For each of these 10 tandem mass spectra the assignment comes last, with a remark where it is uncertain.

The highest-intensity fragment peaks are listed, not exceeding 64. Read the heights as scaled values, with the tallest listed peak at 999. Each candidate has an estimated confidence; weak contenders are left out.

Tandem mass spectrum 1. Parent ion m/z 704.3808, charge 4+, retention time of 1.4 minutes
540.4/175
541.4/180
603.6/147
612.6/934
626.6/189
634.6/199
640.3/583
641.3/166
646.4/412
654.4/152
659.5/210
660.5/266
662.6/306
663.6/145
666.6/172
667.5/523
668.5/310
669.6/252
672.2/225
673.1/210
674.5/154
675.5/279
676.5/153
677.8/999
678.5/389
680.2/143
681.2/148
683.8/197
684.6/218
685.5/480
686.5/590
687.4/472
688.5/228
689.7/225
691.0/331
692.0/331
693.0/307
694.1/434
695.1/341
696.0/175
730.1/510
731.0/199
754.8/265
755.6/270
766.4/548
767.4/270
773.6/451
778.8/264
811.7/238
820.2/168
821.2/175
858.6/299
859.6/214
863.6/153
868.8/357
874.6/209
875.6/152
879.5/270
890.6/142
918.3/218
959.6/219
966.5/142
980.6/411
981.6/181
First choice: RVAEALRDDLLAANLNVTLVNAGDYK (confidence 90%)
Fragment assignments: {"667.5": "y6", "766.4": "y7", "879.5": "y8", "980.6": "y9", "640.3": "b6", "662.6": "b12^2", "811.7": "b15^2", "868.8": "b16^2", "918.3": "b17^2", "641.3": "b6 isotope", "767.4": "y7 isotope", "981.6": "y9 isotope"}

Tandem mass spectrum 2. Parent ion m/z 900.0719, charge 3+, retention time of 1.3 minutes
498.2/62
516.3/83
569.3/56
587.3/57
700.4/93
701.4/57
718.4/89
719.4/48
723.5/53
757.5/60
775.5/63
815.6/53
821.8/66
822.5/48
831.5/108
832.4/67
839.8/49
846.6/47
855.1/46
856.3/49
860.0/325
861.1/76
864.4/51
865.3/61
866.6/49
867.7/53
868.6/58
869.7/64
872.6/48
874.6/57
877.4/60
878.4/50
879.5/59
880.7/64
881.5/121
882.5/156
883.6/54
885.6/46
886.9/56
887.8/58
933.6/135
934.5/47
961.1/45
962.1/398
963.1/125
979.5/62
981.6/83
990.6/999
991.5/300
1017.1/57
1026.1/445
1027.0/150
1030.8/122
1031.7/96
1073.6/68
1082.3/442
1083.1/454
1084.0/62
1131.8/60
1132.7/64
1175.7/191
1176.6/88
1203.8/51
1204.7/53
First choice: SFISVIAGGFGTDGSSTGDDQEAGEHR at M+1 (confidence 70%) / SFISVIAGGFGTDGSSTGESDEVGEHR (confidence 20%)
The fragments do not clearly separate these candidates.
Fragment assignments (top candidate): {"498.2": "y4", "569.3": "y5", "723.5": "y14^2", "831.5": "y16^2", "860.0": "y17^2", "933.6": "y18^2", "962.1": "y19^2", "990.6": "y20^2", "1026.1": "y21^2", "1082.3": "y22^2", "1175.7": "y24^2", "718.4": "b7", "775.5": "b8", "979.5": "b10", "981.6": "y20-H2O^2", "516.3": "b5-H2O", "700.4": "b7-H2O", "757.5": "b8-H2O", "719.4": "b7 isotope"}

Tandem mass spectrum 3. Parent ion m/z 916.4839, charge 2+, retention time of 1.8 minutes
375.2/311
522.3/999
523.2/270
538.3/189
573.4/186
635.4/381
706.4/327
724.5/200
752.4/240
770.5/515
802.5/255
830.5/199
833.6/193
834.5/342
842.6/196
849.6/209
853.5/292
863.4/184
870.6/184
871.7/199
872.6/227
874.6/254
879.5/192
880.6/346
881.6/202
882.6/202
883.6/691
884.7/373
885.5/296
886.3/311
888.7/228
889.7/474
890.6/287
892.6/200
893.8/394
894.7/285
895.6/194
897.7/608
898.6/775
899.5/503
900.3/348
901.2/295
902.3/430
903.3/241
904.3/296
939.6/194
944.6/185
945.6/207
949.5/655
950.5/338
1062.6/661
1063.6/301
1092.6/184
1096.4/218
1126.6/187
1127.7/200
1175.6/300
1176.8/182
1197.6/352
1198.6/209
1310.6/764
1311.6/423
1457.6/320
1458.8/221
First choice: EWVELLLDQALFAER (confidence 90%)
Fragment assignments: {"375.2": "y3", "522.3": "y4", "635.4": "y5", "706.4": "y6", "834.5": "y7", "949.5": "y8", "1062.6": "y9", "1175.6": "y10", "770.5": "b6", "883.6": "b7", "1126.6": "b9", "1197.6": "b10", "752.4": "b6-H2O", "523.2": "y4 isotope", "884.7": "b7 isotope", "950.5": "y8 isotope", "1063.6": "y9 isotope", "1176.8": "y10 isotope", "1198.6": "b10 isotope"}

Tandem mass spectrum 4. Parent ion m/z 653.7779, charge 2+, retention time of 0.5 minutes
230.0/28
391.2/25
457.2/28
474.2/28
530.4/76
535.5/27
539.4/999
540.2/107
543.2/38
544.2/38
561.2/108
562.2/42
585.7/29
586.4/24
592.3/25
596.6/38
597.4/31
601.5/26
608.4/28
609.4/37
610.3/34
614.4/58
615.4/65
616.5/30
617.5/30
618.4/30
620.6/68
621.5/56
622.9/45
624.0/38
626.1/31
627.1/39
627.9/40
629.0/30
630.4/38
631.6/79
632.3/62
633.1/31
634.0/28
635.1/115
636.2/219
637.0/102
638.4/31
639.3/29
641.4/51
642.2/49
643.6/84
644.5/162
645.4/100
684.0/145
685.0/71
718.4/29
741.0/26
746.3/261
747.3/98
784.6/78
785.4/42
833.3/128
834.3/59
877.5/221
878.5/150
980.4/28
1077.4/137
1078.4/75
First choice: NDPFSPEEESR (confidence 99%)
Fragment assignments: {"391.2": "y3", "746.3": "y6", "833.3": "y7", "980.4": "y8", "1077.4": "y9", "539.4": "y9^2", "230.0": "b2", "474.2": "b4", "561.2": "b5", "457.2": "b4-NH3", "543.2": "b5-H2O", "544.2": "b5-NH3", "641.4": "b6-NH3", "644.5": "parent-H2O^2", "562.2": "b5 isotope", "747.3": "y6 isotope", "834.3": "y7 isotope", "1078.4": "y9 isotope"}

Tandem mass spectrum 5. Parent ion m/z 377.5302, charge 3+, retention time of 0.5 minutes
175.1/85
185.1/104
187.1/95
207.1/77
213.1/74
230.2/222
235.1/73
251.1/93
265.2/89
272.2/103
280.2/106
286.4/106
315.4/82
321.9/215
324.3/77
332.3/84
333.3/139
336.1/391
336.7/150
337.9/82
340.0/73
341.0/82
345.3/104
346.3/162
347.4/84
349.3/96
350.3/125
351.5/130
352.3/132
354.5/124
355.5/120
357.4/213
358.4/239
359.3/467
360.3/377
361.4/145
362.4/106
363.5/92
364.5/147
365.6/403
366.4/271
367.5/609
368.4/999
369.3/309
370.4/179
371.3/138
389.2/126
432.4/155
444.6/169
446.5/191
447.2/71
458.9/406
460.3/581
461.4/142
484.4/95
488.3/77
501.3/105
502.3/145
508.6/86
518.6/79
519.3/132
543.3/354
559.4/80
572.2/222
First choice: VDGTQAVADVR (confidence 99%)
Fragment assignments: {"175.1": "y1", "389.2": "y3", "460.3": "y4", "559.4": "y5", "280.2": "y5^2", "458.9": "y9^2", "272.2": "b3", "501.3": "b5", "251.1": "b5^2", "572.2": "b6", "336.1": "b7^2", "187.1": "a2 or b4^2", "461.4": "y4 isotope"}

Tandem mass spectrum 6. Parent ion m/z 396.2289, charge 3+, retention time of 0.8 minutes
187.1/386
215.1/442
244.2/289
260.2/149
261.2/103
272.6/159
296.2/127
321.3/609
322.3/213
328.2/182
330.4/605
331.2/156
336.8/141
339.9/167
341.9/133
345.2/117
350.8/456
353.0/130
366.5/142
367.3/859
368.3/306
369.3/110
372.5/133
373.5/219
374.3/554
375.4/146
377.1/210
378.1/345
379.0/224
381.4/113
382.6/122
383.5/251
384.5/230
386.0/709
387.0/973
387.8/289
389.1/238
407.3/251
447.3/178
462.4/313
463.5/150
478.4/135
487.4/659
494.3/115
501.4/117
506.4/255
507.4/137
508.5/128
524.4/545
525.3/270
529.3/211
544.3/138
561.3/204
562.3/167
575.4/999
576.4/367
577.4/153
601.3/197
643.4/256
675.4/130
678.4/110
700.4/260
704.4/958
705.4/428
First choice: NTNITGVIINK (confidence 90%)
Fragment assignments: {"261.2": "y2", "374.3": "y3", "487.4": "y4", "643.4": "y6", "544.3": "b5", "601.3": "b6", "700.4": "b7", "350.8": "b7^2", "407.3": "b8^2", "244.2": "y2-NH3 or y4^2", "375.4": "y3 isotope"}

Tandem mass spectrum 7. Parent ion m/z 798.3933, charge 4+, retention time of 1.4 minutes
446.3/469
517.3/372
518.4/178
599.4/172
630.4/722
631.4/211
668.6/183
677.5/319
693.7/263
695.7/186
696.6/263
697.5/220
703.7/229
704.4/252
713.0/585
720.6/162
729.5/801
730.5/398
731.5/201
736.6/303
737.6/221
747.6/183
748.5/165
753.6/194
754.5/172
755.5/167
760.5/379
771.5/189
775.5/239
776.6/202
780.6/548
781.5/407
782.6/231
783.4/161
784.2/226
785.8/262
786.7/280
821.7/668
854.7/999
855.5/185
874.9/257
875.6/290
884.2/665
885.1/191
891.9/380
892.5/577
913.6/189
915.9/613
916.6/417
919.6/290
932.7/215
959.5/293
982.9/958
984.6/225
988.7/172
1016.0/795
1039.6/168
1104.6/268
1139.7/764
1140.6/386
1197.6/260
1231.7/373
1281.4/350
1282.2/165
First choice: GKGM[+15.9949]NTAVGDEGGYAPNLGSNAEALAVIAEAVK (confidence 90%)
Fragment assignments: {"446.3": "y4", "517.3": "y5", "630.4": "y6", "729.5": "y7", "913.6": "y9", "984.6": "y10", "693.7": "y14^2", "884.2": "y18^2", "919.6": "y19^2", "775.5": "b8", "677.5": "b14^2", "713.0": "b15^2", "874.9": "b18^2", "1039.6": "b22^2", "1139.7": "b24^2", "1231.7": "b26^2", "1281.4": "b27^2", "631.4": "y6 isotope", "730.5": "y7 isotope"}

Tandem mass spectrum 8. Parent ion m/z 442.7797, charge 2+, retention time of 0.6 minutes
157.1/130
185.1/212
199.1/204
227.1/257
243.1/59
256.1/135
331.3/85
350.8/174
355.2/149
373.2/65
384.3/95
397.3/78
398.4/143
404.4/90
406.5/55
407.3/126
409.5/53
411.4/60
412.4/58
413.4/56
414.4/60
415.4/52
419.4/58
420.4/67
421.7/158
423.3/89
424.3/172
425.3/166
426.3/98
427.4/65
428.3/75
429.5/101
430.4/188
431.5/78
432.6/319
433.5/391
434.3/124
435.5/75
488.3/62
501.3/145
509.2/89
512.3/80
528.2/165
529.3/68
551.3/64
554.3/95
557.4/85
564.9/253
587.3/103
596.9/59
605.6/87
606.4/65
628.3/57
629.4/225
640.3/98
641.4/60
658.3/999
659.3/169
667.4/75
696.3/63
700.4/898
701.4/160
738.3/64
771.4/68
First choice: ALAQAVIAK (confidence 99%)
Fragment assignments: {"331.3": "y3", "501.3": "y5", "629.4": "y6", "700.4": "y7", "350.8": "y7^2", "407.3": "y8^2", "185.1": "b2", "256.1": "b3", "384.3": "b4", "554.3": "b6", "667.4": "b7", "738.3": "b8", "157.1": "a2", "433.5": "parent-H2O^2", "701.4": "y7 isotope"}

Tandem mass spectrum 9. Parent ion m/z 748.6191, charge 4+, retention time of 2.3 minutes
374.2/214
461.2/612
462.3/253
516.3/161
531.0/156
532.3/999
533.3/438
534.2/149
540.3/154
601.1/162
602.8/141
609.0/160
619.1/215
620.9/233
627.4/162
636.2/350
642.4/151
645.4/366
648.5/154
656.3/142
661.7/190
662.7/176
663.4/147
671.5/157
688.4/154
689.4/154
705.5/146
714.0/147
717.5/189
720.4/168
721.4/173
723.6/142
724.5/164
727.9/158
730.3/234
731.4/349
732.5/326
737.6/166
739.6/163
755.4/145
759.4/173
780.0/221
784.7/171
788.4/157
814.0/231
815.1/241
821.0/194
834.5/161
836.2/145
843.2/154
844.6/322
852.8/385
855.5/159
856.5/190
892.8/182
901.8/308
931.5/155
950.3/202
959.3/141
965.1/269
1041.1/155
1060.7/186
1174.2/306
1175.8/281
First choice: DAFSLWLNQNVQAAEQLAEM[+15.9949]AIASAQR (confidence 90%)
Fragment assignments: {"374.2": "y3", "461.2": "y4", "532.3": "y5", "645.4": "y6", "717.5": "y13^2", "788.4": "y15^2", "852.8": "y16^2", "901.8": "y17^2", "959.3": "y18^2", "720.4": "b6", "844.6": "b15^2", "965.1": "b17^2", "1174.2": "b21^2", "516.3": "b5-H2O", "462.3": "y4 isotope", "533.3": "y5 isotope"}

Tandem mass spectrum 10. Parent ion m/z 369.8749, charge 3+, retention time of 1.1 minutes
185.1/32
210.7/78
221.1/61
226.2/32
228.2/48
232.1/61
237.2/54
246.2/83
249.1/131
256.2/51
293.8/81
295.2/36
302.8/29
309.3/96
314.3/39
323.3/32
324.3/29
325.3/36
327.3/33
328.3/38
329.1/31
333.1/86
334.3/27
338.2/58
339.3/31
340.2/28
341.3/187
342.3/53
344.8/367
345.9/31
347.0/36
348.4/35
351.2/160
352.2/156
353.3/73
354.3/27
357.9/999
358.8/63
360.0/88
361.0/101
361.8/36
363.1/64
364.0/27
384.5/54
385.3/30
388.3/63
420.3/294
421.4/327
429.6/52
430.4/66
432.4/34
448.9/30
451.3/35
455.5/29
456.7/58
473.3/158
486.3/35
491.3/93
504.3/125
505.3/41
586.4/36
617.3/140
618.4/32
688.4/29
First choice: FTLAALASTGR (confidence 99%)
Fragment assignments: {"232.1": "y2", "333.1": "y3", "420.3": "y4", "491.3": "y5", "246.2": "y5^2", "249.1": "b2", "504.3": "b5", "617.3": "b6", "309.3": "b6^2", "688.4": "b7", "344.8": "b7^2", "473.3": "y5-H2O", "293.8": "y6-H2O^2", "421.4": "y9-H2O^2", "221.1": "a2", "505.3": "b5 isotope", "618.4": "b6 isotope"}

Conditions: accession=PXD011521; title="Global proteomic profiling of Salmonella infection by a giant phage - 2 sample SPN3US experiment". Digested with trypsin. Measurements were performed with LTQ Orbitrap Velos as the instrument. Expect fragment mass errors of up to 0.5 m/z.